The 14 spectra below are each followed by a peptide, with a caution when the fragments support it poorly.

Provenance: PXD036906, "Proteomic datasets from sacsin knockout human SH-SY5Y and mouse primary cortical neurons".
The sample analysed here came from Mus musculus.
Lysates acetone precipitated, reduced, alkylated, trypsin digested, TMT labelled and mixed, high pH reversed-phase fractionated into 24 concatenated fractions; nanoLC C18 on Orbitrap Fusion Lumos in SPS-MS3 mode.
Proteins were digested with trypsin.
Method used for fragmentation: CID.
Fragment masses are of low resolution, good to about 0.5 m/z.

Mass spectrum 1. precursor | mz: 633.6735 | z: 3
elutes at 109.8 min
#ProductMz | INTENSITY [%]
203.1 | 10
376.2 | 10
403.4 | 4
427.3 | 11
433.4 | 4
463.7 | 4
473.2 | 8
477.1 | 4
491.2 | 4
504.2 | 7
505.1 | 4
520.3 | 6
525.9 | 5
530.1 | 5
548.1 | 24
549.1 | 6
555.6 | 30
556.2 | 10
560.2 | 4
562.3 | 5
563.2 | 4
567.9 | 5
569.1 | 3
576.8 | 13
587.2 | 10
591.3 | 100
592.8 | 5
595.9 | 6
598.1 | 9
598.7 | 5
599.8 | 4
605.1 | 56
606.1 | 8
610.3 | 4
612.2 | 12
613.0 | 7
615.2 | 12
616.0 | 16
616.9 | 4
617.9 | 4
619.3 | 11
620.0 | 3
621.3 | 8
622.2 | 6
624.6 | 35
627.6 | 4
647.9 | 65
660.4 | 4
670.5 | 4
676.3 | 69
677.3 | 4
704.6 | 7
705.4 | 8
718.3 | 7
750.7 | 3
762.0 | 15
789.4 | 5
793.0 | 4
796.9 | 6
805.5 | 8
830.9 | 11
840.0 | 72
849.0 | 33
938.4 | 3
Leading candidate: [TMT6plex]-YVASYLLAALGGNSSPS
Confidence: fairly confident
Calculated monoisotopic mass: 1897.9988 Da | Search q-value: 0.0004 | Order taken from the database: Y1-A8, P16-S17
Explained peaks: 203.1 -> y2 +PS, 491.2 -> y5 +NSS, 548.1 -> y6 +G, 605.1 -> y7 +G, 718.3 -> y8 +L, 789.4 -> y9 +A, 555.6 -> b8²⁺, 591.3 -> b9²⁺ +A, 647.9 -> b10²⁺ +L, 676.3 -> b11²⁺ +G, 705.4 -> b12²⁺ +G, 762.0 -> b13²⁺ +N, 805.5 -> b14²⁺ +S, 849.0 -> b15²⁺ +S, 473.2 -> y5-H2O, 587.2 -> y7-H2O, 840.0 -> b15-H2O²⁺, 549.1 -> y6 iso1, 606.1 -> y7 iso1

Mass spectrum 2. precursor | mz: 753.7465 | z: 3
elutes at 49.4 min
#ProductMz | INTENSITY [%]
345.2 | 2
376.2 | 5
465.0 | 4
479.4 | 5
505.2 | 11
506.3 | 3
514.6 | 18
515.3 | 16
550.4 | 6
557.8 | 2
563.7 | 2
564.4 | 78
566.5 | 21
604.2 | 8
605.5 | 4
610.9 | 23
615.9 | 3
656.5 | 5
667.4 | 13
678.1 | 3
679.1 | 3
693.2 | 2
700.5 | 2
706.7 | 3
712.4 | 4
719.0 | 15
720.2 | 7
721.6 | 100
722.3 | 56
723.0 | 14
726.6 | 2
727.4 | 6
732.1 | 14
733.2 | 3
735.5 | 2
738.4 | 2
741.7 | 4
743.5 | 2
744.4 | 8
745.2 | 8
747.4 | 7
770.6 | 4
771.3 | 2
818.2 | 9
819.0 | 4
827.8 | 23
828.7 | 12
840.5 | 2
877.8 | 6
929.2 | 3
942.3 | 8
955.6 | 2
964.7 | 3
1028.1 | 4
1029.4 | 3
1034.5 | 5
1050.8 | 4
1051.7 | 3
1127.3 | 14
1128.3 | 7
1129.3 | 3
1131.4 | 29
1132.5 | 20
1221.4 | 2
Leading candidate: [TMT6plex]-RSPC[Carbamidomethyl]NLAVPSEVDVEK[TMT6plex] picked at isotope +1
Confidence: confident
Calculated monoisotopic mass: 2257.2142 Da | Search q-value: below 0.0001 | Order taken from the database: R1-A7, S10-E11
Explained peaks: 376.2 -> y1 +K[TMT6plex], 505.2 -> y2 +E, 604.2 -> y3 +V, 719.0 -> y4 +D, 818.2 -> y5 +V, 1034.5 -> y7 +SE, 1131.4 -> y8 +P, 566.5 -> y8²⁺, 615.9 -> y9²⁺ +V, 514.6 -> b7²⁺, 1127.3 -> b8 +V, 564.4 -> b8²⁺, 827.8 -> b13²⁺, 506.3 -> y2 iso1, 720.2 -> y4 iso1, 819.0 -> y5 iso1, 1128.3 -> b8 iso1, 1132.5 -> y8 iso1

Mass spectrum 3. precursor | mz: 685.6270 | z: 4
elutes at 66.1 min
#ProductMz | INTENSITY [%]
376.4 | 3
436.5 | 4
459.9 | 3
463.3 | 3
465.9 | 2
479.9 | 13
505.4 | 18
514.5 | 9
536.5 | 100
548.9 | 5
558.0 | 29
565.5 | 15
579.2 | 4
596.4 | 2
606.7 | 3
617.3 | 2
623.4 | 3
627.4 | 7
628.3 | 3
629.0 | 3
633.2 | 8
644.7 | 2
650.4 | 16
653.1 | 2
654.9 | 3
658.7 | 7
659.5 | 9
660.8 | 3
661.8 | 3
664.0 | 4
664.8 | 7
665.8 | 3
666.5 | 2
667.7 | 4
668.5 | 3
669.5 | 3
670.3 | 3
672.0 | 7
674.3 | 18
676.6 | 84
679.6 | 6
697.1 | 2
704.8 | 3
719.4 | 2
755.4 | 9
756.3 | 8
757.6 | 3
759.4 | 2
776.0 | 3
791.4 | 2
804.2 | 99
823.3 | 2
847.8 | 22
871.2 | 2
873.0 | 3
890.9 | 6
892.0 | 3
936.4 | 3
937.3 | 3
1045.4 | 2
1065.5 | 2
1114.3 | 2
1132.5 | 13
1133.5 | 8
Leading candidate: [TMT6plex]-LGGAVEDSSSPPSTLNLSGAHRK[TMT6plex] picked at isotope +1
Confidence: fairly confident
Calculated monoisotopic mass: 2737.4765 Da | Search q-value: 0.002 | Order taken from the database: L1-V5, E6-S8, P12-R22
Explained peaks: 376.4 -> y1 +K[TMT6plex], 755.4 -> y12²⁺, 804.2 -> y13²⁺ +P, 536.5 -> y13³⁺, 847.8 -> y14²⁺ +S, 565.5 -> y14³⁺, 890.9 -> y15²⁺ +S, 627.4 -> b5, 479.9 -> b8²⁺ +EDS, 1045.4 -> b9 +S, 1132.5 -> b10 +S, 628.3 -> b5 iso1, 1133.5 -> b10 iso1

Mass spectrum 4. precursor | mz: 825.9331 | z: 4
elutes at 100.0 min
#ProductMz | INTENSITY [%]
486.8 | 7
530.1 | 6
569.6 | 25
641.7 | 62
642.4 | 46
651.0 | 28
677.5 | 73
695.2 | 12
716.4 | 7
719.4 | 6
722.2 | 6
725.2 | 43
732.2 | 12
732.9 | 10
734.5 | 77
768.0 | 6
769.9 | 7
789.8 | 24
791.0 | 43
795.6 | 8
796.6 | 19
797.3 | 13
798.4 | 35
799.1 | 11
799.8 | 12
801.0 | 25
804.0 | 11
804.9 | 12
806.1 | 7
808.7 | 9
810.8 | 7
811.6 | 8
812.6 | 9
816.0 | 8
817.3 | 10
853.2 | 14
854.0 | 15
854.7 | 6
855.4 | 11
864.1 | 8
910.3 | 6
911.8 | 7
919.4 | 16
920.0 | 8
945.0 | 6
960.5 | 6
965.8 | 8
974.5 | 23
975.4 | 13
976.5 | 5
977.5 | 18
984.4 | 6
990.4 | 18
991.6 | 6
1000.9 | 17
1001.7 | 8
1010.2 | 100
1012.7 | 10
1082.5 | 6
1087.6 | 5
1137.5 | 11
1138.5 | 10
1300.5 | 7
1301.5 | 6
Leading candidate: [TMT6plex]-LALNYSVFYYEIQNAPEQAC[Carbamidomethyl]HLAK[TMT6plex]
Confidence: fairly confident
Calculated monoisotopic mass: 3299.7055 Da | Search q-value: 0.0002 | Order taken from the database: L1-N4, Y5-E11, I12-Q13, P16-K24
Explained peaks: 677.5 -> y10²⁺, 734.5 -> y11²⁺ +N, 855.4 -> y13²⁺ +IQ, 641.7 -> b4, 1010.2 -> b15²⁺, 789.8 -> y12-H2O²⁺, 965.8 -> b14-H2O²⁺, 798.4 -> y12²⁺ or y18-H2O³⁺

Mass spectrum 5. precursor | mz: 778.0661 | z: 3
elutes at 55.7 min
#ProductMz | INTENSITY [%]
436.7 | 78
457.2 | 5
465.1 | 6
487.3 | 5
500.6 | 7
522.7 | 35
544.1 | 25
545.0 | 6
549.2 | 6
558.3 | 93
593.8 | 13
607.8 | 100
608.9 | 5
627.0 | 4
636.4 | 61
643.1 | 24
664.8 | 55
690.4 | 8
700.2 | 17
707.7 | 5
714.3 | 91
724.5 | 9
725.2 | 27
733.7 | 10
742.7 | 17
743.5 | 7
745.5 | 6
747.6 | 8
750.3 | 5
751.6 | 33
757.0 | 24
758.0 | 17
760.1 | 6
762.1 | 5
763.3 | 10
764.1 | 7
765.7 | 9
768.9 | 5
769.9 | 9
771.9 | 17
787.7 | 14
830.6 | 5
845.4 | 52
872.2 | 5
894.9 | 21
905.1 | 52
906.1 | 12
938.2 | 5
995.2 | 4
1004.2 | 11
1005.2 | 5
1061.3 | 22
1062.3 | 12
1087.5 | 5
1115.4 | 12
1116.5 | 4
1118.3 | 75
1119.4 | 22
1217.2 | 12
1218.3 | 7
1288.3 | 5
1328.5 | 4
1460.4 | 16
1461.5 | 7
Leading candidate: [TMT6plex]-RGTGGVDTAAVGGVFDVSNAD[Dehydrated]R
Confidence: leaning
Other possibilities: [TMT6plex]-RGTGGVDTAAVGGVFDVS[Dehydrated]NADR (doubtful)
The doubt is over which residue is modified.
Explained peaks under the best match: 643.1 -> y6, 905.1 -> y8 +FD, 1004.2 -> y9 +V, 1061.3 -> y10 +G, 1118.3 -> y11 +G, 1217.2 -> y12 +V, 1288.3 -> y13 +A, 1460.4 -> y15 +TA, 544.1 -> b3 +[TMT6plex]-RGT, 872.2 -> b7, 436.7 -> b7²⁺, 522.7 -> b9²⁺ +TA, 1115.4 -> b10 +A, 558.3 -> b10²⁺, 607.8 -> b11²⁺ +V, 636.4 -> b12²⁺ +G, 1328.5 -> b13 +G, 664.8 -> b13²⁺, 714.3 -> b14²⁺ +V, 787.7 -> b15²⁺ +F, 845.4 -> b16²⁺ +D, 938.2 -> b18²⁺ +VS, 894.9 -> b17²⁺ or y19²⁺, 771.9 -> parent-H2O³⁺, 545.0 -> b3 iso1, 906.1 -> y8 iso1, 1005.2 -> y9 iso1, 1062.3 -> y10 iso1, 1116.5 -> b10 iso1, 1119.4 -> y11 iso1, 1218.3 -> y12 iso1, 1461.5 -> y15 iso1

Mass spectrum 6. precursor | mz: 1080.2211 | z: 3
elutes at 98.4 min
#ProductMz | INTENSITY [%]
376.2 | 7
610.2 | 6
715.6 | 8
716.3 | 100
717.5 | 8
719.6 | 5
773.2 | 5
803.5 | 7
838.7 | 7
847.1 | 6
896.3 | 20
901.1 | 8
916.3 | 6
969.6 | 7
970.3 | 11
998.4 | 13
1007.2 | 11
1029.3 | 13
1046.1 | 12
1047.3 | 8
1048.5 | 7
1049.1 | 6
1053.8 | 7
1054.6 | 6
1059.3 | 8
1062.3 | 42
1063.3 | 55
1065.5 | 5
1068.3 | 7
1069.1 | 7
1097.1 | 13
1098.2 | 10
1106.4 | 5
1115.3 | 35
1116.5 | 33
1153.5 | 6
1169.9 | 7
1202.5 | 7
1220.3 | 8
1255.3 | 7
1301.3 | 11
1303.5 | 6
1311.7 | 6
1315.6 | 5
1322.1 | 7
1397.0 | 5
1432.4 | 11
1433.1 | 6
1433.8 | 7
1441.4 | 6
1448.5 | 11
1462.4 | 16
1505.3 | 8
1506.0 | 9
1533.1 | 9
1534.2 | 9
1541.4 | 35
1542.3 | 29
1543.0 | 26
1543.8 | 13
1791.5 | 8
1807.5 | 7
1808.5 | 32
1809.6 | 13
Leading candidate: not identified

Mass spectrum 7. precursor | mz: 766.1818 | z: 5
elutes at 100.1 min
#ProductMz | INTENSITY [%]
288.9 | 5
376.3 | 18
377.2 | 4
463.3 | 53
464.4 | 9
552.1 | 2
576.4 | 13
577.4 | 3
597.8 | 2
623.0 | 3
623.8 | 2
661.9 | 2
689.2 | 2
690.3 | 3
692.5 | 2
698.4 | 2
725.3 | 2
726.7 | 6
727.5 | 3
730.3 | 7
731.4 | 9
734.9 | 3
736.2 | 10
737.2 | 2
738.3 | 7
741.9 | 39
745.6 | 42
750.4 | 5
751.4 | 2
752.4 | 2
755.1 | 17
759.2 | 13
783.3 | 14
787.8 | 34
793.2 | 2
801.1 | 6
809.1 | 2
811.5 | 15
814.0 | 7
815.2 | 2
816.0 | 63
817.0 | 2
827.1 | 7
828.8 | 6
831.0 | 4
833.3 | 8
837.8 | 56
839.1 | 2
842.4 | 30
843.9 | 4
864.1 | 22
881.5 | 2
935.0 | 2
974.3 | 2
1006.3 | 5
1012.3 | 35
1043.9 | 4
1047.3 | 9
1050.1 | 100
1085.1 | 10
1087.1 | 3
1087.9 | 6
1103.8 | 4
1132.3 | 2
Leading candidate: [TMT6plex]-EAESC[Carbamidomethyl]DC[Carbamidomethyl]LQGFQLTHSLGGGTGSGM[Carbamidomethyl]GTLLISK[TMT6plex]
Confidence: doubtful
Explained peaks: 376.3 -> y1 +K[TMT6plex], 463.3 -> y2 +S, 576.4 -> y3 +I, 288.9 -> y3²⁺, 783.3 -> y14²⁺, 811.5 -> y15²⁺ +G, 1087.1 -> y20²⁺, 1047.3 -> b16²⁺, 1103.8 -> b17²⁺ +L, 1132.3 -> b18²⁺ +G, 377.2 -> y1 iso1, 464.4 -> y2 iso1, 577.4 -> y3 iso1

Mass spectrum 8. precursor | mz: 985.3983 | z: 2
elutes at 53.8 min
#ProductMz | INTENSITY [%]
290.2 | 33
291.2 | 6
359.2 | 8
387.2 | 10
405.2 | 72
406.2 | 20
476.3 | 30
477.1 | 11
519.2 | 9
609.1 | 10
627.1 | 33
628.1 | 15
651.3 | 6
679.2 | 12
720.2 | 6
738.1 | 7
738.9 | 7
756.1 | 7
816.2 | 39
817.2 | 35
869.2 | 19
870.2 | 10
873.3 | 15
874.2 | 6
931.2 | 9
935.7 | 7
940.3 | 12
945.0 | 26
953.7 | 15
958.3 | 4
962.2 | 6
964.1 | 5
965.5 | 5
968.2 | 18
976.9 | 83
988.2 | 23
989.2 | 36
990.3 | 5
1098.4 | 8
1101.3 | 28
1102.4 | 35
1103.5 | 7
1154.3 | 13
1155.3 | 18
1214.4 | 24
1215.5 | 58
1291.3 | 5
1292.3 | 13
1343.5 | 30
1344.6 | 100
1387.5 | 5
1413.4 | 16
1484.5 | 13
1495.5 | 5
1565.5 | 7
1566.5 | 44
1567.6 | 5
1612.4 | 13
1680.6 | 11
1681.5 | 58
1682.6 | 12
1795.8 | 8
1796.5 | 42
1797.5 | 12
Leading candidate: [TMT6plex]-EC[Carbamidomethyl]C[Carbamidomethyl]HGDLLEC[Trioxidation]ADDR
Confidence: fairly confident
Calculated monoisotopic mass: 1968.7815 Da | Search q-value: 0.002 | Order taken from the database: none
Explained peaks: 290.2 -> y2 +DR, 405.2 -> y3 +D, 476.3 -> y4 +A, 627.1 -> y5 +C[Trioxidation], 756.1 -> y6 +E, 869.2 -> y7 +L, 1154.3 -> y10 +GDL, 1291.3 -> y11 +H, 359.2 -> b1 +[TMT6plex]-E, 519.2 -> b2 +C[Carbamidomethyl], 679.2 -> b3 +C[Carbamidomethyl], 816.2 -> b4 +H, 873.3 -> b5 +G, 988.2 -> b6 +D, 1101.3 -> b7 +L, 1214.4 -> b8 +L, 1343.5 -> b9 +E, 1565.5 -> b11 +C[Trioxidation]A, 1680.6 -> b12 +D, 1795.8 -> b13 +D, 609.1 -> y5-H2O, 738.1 -> y6-H2O, 964.1 -> y8-H2O, 965.5 -> y8-NH3, 651.3 -> a3, 406.2 -> y3 iso1, 477.1 -> y4 iso1, 628.1 -> y5 iso1, 870.2 -> y7 iso1, 874.2 -> b5 iso1

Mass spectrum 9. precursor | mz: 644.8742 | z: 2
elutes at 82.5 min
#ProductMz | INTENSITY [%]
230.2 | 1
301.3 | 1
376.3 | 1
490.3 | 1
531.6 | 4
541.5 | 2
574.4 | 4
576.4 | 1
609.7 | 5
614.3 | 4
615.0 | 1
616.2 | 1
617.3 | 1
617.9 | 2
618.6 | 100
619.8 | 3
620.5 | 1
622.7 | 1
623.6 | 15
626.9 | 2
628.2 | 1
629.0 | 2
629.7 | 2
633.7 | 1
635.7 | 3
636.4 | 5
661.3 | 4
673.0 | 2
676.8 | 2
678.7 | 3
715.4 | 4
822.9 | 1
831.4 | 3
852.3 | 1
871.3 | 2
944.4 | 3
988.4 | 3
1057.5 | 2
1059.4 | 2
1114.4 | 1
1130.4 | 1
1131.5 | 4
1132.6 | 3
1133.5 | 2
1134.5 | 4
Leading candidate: [TMT6plex]-AGSEVSALLGR
Confidence: fairly confident
Calculated monoisotopic mass: 1287.7350 Da | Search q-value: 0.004 | Order taken from the database: G2-E4, V5-A7, L9-R11
Explained peaks: 715.4 -> y7, 988.4 -> y10 +GSE, 574.4 -> b4, 831.4 -> b7 +VSA, 944.4 -> b8 +L

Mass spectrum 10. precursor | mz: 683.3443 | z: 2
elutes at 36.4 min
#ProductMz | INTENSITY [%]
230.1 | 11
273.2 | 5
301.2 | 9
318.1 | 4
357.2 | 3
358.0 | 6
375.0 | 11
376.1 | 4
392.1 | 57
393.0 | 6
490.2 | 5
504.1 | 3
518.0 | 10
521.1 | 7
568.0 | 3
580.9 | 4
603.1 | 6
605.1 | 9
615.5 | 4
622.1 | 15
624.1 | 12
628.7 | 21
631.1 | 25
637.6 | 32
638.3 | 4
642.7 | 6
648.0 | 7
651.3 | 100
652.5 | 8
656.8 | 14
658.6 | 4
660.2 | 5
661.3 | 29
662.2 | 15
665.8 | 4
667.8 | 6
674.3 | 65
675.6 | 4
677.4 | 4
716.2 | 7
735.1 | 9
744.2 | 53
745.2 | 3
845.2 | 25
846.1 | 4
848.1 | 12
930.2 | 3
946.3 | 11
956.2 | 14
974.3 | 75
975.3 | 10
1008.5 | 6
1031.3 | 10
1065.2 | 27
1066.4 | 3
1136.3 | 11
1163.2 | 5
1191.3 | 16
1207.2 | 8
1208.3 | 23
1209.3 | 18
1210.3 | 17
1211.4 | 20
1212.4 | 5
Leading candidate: [TMT6plex]-AGC[Carbamidomethyl]LITEGC[Carbamidomethyl]R
Confidence: confident
Calculated monoisotopic mass: 1364.6743 Da | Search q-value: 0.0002 | Order taken from the database: none
Explained peaks: 392.1 -> y3 +GC[Carbamidomethyl]R, 521.1 -> y4 +E, 622.1 -> y5 +T, 735.1 -> y6 +I, 848.1 -> y7 +L, 1065.2 -> y9 +GC[Carbamidomethyl], 301.2 -> b1 +[TMT6plex]-A, 358.0 -> b2 +G, 518.0 -> b3 +C[Carbamidomethyl], 631.1 -> b4 +L, 744.2 -> b5 +I, 845.2 -> b6 +T, 974.3 -> b7 +E, 1031.3 -> b8 +G, 1191.3 -> b9 +C[Carbamidomethyl], 605.1 -> y5-NH3, 956.2 -> b7-H2O, 490.2 -> a3, 603.1 -> a4, 716.2 -> a5, 946.3 -> a7, 674.3 -> parent-H2O²⁺, 393.0 -> y3 iso1, 745.2 -> b5 iso1, 846.1 -> b6 iso1, 975.3 -> b7 iso1, 1066.4 -> y9 iso1

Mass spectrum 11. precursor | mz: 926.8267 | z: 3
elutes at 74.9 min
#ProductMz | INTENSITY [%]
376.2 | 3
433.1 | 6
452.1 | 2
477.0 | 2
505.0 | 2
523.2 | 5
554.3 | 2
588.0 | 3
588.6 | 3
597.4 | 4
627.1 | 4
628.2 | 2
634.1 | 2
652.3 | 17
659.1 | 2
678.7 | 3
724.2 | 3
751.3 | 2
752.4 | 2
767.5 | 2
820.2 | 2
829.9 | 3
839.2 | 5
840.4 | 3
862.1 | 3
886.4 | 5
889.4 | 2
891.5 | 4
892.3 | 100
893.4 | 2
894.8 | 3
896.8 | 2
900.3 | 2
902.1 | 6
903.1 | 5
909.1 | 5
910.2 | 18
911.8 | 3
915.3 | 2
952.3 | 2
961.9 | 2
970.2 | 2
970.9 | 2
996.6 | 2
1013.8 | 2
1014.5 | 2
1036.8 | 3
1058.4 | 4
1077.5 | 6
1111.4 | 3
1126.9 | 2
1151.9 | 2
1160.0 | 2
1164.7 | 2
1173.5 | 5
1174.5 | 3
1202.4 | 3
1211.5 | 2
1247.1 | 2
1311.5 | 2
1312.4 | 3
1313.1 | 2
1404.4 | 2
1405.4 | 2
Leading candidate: [TMT6plex]-GPAVGIDLGTTYSC[Carbamidomethyl]VGVFQH[Carbamidomethyl]GK[TMT6plex]
Confidence: tentative
Explained peaks: 376.2 -> y1 +K[TMT6plex], 433.1 -> y2 +G, 627.1 -> y3 +H[Carbamidomethyl], 902.1 -> y5 +FQ, 1058.4 -> y7 +GV, 724.2 -> b6, 839.2 -> b7 +D, 952.3 -> b8 +L, 889.4 -> b16²⁺, 1173.5 -> b20²⁺, 678.7 -> b12-H2O²⁺, 628.2 -> y3 iso1, 840.4 -> b7 iso1

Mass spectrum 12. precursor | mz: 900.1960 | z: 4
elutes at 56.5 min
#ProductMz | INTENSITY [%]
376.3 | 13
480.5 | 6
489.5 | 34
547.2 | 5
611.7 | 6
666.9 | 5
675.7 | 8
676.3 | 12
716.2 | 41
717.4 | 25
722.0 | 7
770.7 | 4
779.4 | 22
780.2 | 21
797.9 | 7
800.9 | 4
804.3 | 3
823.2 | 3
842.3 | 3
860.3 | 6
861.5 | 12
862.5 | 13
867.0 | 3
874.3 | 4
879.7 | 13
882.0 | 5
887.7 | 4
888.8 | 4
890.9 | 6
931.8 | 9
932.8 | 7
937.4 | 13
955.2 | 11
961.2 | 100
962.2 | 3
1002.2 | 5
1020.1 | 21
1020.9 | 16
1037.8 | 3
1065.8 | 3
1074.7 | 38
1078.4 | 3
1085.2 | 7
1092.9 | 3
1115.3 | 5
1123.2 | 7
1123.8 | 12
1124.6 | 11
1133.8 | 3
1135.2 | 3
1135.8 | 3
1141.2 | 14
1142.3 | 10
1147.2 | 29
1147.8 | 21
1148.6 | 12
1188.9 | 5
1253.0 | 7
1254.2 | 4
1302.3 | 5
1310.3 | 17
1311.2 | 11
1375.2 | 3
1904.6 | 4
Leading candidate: [TMT6plex]-NGSLDSPGK[TMT6plex]QDAEDEEDEEDEK[TMT6plex]DK[TMT6plex] picked at isotope +2
Confidence: leaning
Other possibilities: [TMT6plex]-N[Deamidated]GSLDSPGK[TMT6plex]QDAEDEEDEEDEK[TMT6plex]DK[TMT6plex] picked at isotope +1 (doubtful)
A deamidated peptide is hard to tell from a heavier isotope of the unmodified one.
Explained peaks under the best match: 376.3 -> y1 +K[TMT6plex], 489.5 -> y4²⁺ +EK[TMT6plex]D, 676.3 -> y7²⁺ +EED, 797.9 -> y9²⁺ +ED, 862.5 -> y10²⁺ +E, 1020.1 -> y13²⁺ +AED, 1141.2 -> y15²⁺ +QD, 931.8 -> y18³⁺ +PGK[TMT6plex], 961.2 -> y19³⁺ +S, 1085.2 -> y23³⁺, 716.2 -> b5, 722.0 -> b10²⁺, 779.4 -> b11²⁺ +D, 879.7 -> b13²⁺ +AE, 937.4 -> b14²⁺ +D, 1123.8 -> b17²⁺ +EED, 1310.3 -> b20²⁺ +EED, 955.2 -> y19-H2O³⁺ or y19-NH3³⁺

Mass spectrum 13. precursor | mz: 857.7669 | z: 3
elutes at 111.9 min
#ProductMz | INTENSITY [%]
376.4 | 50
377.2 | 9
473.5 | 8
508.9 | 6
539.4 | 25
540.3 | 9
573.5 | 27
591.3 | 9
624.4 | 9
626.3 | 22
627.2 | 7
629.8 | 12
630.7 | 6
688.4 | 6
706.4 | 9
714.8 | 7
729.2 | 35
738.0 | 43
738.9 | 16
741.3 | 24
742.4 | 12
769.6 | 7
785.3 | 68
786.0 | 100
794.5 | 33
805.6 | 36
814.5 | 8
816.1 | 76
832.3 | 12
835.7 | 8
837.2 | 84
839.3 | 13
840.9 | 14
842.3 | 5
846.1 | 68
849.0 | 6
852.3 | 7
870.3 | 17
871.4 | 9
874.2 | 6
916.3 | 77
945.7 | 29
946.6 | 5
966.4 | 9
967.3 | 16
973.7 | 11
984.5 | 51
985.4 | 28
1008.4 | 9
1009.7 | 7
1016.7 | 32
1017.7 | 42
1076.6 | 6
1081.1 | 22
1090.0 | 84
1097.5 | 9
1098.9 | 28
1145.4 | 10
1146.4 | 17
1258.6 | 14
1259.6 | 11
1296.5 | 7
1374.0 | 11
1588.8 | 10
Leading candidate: [TMT6plex]-TAFD[Dehydrated]DAIAELDTLNEDSYK[TMT6plex]
Confidence: doubtful
Other possibilities: [TMT6plex]-TAFDD[Dehydrated]AIAELDTLNEDSYK[TMT6plex] (doubtful); [TMT6plex]-T[Dehydrated]AFDDAIAELDTLNEDSYK[TMT6plex] (doubtful)
The doubt is over which residue is modified.
Explained peaks under the best match: 376.4 -> y1 +K[TMT6plex], 539.4 -> y2 +Y, 626.3 -> y3 +S, 741.3 -> y4 +D, 984.5 -> y6 +NE, 1097.5 -> y7 +L, 832.3 -> b6, 945.7 -> b7 +I, 473.5 -> b7²⁺, 508.9 -> b8²⁺ +A, 1145.4 -> b9 +E, 573.5 -> b9²⁺, 1258.6 -> b10 +L, 629.8 -> b10²⁺, 738.0 -> b12²⁺ +DT, 794.5 -> b13²⁺ +L, 916.3 -> b15²⁺ +NE, 973.7 -> b16²⁺ +D, 1098.9 -> b18²⁺ +SY, 966.4 -> y6-H2O, 769.6 -> y11-H2O²⁺, 1076.6 -> y17-H2O²⁺, 729.2 -> b12-H2O²⁺, 785.3 -> b13-H2O²⁺, 842.3 -> b14-H2O²⁺, 870.3 -> y5 or y13²⁺, 1016.7 -> b8 or b17²⁺, 377.2 -> y1 iso1, 540.3 -> y2 iso1, 627.2 -> y3 iso1, 742.4 -> y4 iso1, 946.6 -> b7 iso1, 985.4 -> y6 iso1, 1259.6 -> b10 iso1

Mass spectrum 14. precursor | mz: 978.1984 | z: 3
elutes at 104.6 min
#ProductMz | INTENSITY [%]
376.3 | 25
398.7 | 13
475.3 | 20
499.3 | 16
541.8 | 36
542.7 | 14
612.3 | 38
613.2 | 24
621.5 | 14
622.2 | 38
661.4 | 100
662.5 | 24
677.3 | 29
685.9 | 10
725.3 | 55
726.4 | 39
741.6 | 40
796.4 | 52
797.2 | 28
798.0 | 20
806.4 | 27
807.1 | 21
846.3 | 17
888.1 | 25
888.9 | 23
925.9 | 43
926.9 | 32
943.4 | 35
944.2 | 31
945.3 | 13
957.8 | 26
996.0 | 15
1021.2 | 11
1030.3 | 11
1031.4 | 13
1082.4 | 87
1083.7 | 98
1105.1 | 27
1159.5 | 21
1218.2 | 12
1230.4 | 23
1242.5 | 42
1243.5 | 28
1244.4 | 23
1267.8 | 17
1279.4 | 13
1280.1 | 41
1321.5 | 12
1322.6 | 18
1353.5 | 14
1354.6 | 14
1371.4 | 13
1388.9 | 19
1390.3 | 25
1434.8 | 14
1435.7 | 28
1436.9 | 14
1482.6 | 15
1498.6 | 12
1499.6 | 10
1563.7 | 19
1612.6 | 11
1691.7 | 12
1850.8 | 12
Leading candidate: [TMT6plex]-GLVLIAFSQYLQQC[Carbamidomethyl]PFD[Dehydrated]EHVK[TMT6plex]
Confidence: fairly confident
Calculated monoisotopic mass: 2931.5723 Da | Order taken from the database: G1-V3, F7-Q9, P15-H19
Explained peaks: 475.3 -> y2 +VK[TMT6plex], 1082.4 -> y7, 541.8 -> y7²⁺, 1242.5 -> y8 +C[Carbamidomethyl], 685.9 -> y9²⁺ +Q, 1498.6 -> y10 +Q, 806.4 -> y11²⁺ +L, 888.1 -> y12²⁺ +Y, 499.3 -> b3 +[TMT6plex]-GLV, 725.3 -> b5 +LI, 796.4 -> b6 +A, 398.7 -> b6²⁺, 1321.5 -> b10, 661.4 -> b10²⁺, 1434.8 -> b11 +L, 846.3 -> b13²⁺ +QQ, 1850.8 -> b14 +C[Carbamidomethyl], 925.9 -> b14²⁺, 1279.4 -> b20²⁺, 1353.5 -> y9-NH3, 612.3 -> y3 or b4, 1243.5 -> y8 iso1, 1354.6 -> y9-NH3 iso1, 1499.6 -> y10 iso1